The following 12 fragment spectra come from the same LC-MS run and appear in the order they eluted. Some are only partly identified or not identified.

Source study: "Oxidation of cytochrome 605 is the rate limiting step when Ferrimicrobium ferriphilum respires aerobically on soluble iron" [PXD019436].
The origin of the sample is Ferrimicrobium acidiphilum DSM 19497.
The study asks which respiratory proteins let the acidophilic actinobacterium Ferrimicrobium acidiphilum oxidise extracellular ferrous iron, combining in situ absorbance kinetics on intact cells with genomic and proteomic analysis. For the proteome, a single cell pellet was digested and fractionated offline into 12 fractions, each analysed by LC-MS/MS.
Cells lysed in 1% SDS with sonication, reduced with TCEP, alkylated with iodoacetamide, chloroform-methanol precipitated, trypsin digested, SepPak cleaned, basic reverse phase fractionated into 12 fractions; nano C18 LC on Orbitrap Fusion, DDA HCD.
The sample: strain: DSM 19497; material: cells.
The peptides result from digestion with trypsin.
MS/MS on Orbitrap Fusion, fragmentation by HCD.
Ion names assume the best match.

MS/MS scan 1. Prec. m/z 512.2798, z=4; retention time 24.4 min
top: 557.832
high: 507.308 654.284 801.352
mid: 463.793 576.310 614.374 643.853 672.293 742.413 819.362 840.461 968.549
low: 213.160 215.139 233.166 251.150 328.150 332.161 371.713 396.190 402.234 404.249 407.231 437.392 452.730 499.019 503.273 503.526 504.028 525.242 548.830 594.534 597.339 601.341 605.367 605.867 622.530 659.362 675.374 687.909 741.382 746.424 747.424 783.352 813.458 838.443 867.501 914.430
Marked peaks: 463.793 y8²⁺, 507.308 y9²⁺ +S, 557.832 y10²⁺ +T, 614.374 y11²⁺ +L, 687.909 y12²⁺ +F, 672.293 b5, 819.362 b6 +F, 548.830 y10-H2O²⁺, 605.367 y11-H2O²⁺, 605.867 y11-NH3²⁺, 525.242 b4-H2O, 654.284 b5-H2O, 801.352 b6-H2O, 914.430 b7-H2O, 215.139 int LT
First choice: EQREEFLTSIRPGEVKK
Confidence: 90%
Not ruled out: none close
Precursor mass error: -0.2 ppm
Explained intensity: 60%
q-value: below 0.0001
Residues the ladder does not order: E1-E5, I10-K17

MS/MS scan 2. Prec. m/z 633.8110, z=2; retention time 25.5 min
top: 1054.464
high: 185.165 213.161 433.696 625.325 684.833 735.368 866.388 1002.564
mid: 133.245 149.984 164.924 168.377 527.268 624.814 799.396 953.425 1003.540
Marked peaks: 866.388 y7, 433.696 y7²⁺, 953.425 y8 +S, 1054.464 y9 +T, 213.161 b2 +IV, 185.165 a2, 624.814 precursor-H2O²⁺
First choice: IVTSPC(cam)FTGER
Confidence: 90%
Not ruled out: none close
Precursor mass error: +0.0 ppm
Explained intensity: 53%
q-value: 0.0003
Residues the ladder does not order: I1-V2, P5-R11

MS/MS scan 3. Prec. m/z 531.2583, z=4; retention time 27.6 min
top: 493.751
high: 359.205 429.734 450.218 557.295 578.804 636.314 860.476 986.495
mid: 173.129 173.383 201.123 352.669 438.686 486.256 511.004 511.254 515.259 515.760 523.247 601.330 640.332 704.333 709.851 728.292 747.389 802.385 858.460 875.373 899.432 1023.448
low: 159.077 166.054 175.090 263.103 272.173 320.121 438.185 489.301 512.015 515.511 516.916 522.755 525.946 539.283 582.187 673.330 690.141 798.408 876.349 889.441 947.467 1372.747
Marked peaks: 359.205 y3 +PSR, 889.441 y8, 986.495 y9 +P, 493.751 y9²⁺, 578.804 y11²⁺ +GI, 636.314 y12²⁺ +D, 709.851 y13²⁺ +F, 486.256 b4, 557.295 b5 +A, 704.333 b6 +M(ox), 352.669 b6²⁺, 1023.448 b9 +FDG, 539.283 b5-H2O, 640.332 b6-CH4SO, 515.259 precursor-CH4SO⁴⁺, 159.077 int SA, 263.103 int FD, 515.511 precursor-CH4SO⁴⁺ iso1, 515.760 precursor-CH4SO⁴⁺ iso2
First choice: KDEIAM(ox)FDGIPSAEKDPSR
Confidence: 99%
Not ruled out: none close
Precursor mass error: -0.3 ppm
Explained intensity: 49%
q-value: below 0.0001
Residues the ladder does not order: K1-I4, S12-D16, P17-R19

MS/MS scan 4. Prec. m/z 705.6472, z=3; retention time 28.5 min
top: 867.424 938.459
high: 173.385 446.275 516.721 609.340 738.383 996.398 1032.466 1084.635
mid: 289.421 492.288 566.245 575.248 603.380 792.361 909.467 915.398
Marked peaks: 446.275 y4, 609.340 y5 +Y, 738.383 y6 +E, 867.424 y7 +E, 938.459 y8 +A, 575.248 b5, 996.398 b10-H2O
First choice: EGM(ox)QLHGGMGYAEEYAISR
Confidence: 50%
Not ruled out: EGMQLHGGM(ox)GYAEEYAISR, 40%

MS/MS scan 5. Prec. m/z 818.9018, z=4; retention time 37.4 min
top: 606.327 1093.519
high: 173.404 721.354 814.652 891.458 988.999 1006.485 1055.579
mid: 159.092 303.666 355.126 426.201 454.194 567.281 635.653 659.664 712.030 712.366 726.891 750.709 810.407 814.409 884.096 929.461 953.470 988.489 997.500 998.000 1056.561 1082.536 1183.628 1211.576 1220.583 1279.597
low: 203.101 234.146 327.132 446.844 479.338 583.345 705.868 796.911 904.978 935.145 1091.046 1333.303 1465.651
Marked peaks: 234.146 y2 +SK, 606.327 y5 +PFQ, 303.666 y5²⁺, 721.354 y6 +D, 891.458 y8 +GL, 1006.485 y9 +D, 1093.519 y10 +S, 1279.597 y11 +W, 1465.651 y13 +DA, 705.868 b13²⁺, 997.500 b19²⁺, 988.489 y9-H2O, 355.126 b4-NH3, 454.194 b5-NH3, 567.281 b6-NH3, 953.470 b18-NH3²⁺, 988.999 b19-NH3²⁺, 1211.576 b23-NH3²⁺, 814.409 precursor-H2O⁴⁺, 814.652 precursor-NH3⁴⁺, 159.092 imm(W), 998.000 b19²⁺ iso1
First choice: QGDAVLLYGHLDKQPATDAWSDGLDPFQSK
Confidence: 90%
Not ruled out: none close
Precursor mass error: -0.1 ppm
Explained intensity: 62%
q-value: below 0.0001
Residues the ladder does not order: Q1-K13, Q14-T17, D18-A19, G23-L24, P26-Q28, S29-K30

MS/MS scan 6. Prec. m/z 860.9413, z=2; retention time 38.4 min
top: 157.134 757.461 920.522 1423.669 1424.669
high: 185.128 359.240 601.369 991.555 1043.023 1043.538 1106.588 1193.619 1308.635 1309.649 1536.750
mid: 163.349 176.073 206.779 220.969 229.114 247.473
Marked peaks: 359.240 y3 +ALR, 601.369 y5 +EI, 757.461 y7 +GV, 920.522 y8 +Y, 991.555 y9 +A, 1106.588 y10 +D, 1193.619 y11 +S, 1308.635 y12 +D, 1423.669 y13 +D, 1536.750 y14 +L, 185.128 b2 +AI, 157.134 a2, 1424.669 y13 iso1
First choice: AILDDSDAYGVEIALR
Confidence: 99%
Not ruled out: none close
Precursor mass error: +0.1 ppm
Explained intensity: 76%
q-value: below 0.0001
Residues the ladder does not order: A1-I2, G10-V11, E12-I13, A14-R16

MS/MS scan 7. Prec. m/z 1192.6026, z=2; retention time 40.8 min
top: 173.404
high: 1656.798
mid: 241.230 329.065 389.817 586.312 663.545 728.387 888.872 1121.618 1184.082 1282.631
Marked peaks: 1656.798 y14, 728.387 b6, 1184.082 precursor-NH3²⁺
First choice: LRETIDFIDTITYGDIDEVR
Confidence: 60%
Not ruled out: none close

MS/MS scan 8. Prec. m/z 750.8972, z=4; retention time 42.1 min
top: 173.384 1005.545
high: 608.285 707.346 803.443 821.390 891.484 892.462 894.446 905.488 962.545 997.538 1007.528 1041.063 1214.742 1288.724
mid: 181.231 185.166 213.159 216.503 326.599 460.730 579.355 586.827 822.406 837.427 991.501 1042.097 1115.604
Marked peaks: 837.427 y6, 894.446 y7 +G, 1007.528 y8 +I, 905.488 y16²⁺, 1005.545 y18²⁺ +SI, 1041.063 y19²⁺ +A, 608.285 b6, 707.346 b7 +V, 821.390 b8 +N, 460.730 b9²⁺ +V, 991.501 b10 +A, 892.462 b18²⁺, 997.538 b20²⁺ +PL
First choice: DHQGAVVNVASIGGLHVEPLIGWYNVQK
Confidence: 90%
Not ruled out: none close
Precursor mass error: -0.7 ppm
Explained intensity: 53%
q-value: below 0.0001
Residues the ladder does not order: D1-V6, S11-I12, G13-E18, P19-L20, W23-K28

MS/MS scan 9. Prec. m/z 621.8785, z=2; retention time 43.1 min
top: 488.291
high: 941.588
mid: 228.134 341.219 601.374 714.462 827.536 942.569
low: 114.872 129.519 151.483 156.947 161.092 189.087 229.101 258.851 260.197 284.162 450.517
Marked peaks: 260.197 y2 +LK, 488.291 y4 +PM, 601.374 y5 +I, 714.462 y6 +L, 827.536 y7 +L, 941.588 y8 +N, 189.087 b2 +ST, 284.162 b3-H2O, 161.092 a2, 228.134 int IN, 229.101 int PM, 341.219 int INL
First choice: STINLLIPMLK
Confidence: 99%
Not ruled out: none close
Precursor mass error: +0.6 ppm
Explained intensity: 83%
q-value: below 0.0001
Residues the ladder does not order: S1-T2, P8-M9, L10-K11

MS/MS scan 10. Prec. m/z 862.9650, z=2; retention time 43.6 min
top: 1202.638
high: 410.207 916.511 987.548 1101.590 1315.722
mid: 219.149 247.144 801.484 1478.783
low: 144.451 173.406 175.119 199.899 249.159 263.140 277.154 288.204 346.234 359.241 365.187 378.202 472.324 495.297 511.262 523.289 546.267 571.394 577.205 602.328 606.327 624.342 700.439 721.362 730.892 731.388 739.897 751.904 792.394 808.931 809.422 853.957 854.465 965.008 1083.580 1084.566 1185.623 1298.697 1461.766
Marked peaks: 175.119 y1 +R, 288.204 y2 +L, 359.241 y3 +A, 472.324 y4 +L, 571.394 y5 +V, 700.439 y6 +E, 801.484 y7 +T, 916.511 y8 +D, 987.548 y9 +A, 1101.590 y10 +N, 1202.638 y11 +T, 1315.722 y12 +L, 1478.783 y13 +Y, 739.897 y13²⁺, 247.144 b2 +FV, 410.207 b3 +Y, 523.289 b4 +L, 624.342 b5 +T, 809.422 b7 +NA, 1083.580 y10-H2O, 1084.566 y10-NH3, 1298.697 y12-NH3, 1461.766 y13-NH3, 730.892 y13-H2O²⁺, 731.388 y13-NH3²⁺, 606.327 b5-H2O, 721.362 b6-NH3, 792.394 b7-NH3, 219.149 a2, 495.297 a4, 853.957 precursor-H2O²⁺, 249.159 int YL-CO, 263.140 int VY, 277.154 int YL, 378.202 int YLT, 854.465 precursor-H2O²⁺ iso1
First choice: FVYLTNADTEVLALR
Confidence: 99%
Not ruled out: none close
Precursor mass error: +0.6 ppm
Explained intensity: 92%
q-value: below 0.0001
Residues the ladder does not order: F1-V2

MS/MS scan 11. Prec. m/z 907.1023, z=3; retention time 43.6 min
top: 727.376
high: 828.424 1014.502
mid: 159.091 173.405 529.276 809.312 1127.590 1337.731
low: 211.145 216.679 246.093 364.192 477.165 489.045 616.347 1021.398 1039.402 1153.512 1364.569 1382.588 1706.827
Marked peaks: 529.276 y5, 727.376 y7 +PT, 364.192 y7²⁺, 828.424 y8 +T, 1014.502 y9 +W, 1127.590 y10 +L, 1337.731 y12 +PL, 477.165 b4, 809.312 b7 +QGF, 1039.402 b9 +TE, 1382.588 b12 +IET, 1021.398 b9-H2O, 1364.569 b12-H2O, 211.145 int PL, 159.091 imm(W)
First choice: SMEEQGFTEIETPLLWTPTPEGAR
Confidence: 90%
Not ruled out: none close
Precursor mass error: +0.1 ppm
Explained intensity: 85%
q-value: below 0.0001
Residues the ladder does not order: S1-E4, Q5-F7, T8-E9, I10-T12, P13-L14, P18-T19, P20-R24

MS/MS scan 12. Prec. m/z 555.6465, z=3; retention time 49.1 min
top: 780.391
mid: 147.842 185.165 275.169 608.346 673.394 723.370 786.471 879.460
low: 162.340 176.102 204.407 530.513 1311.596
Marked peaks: 275.169 y3 +GAK, 608.346 y6 +SFV, 723.370 y7 +D, 780.391 y8 +G, 879.460 y9 +V, 673.394 b6, 185.165 a2
First choice: VLELFALVGDSFVGAK
Confidence: 90%
Not ruled out: none close
Precursor mass error: -0.5 ppm
Explained intensity: 76%
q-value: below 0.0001
Residues the ladder does not order: V1-A6, S11-V13, G14-K16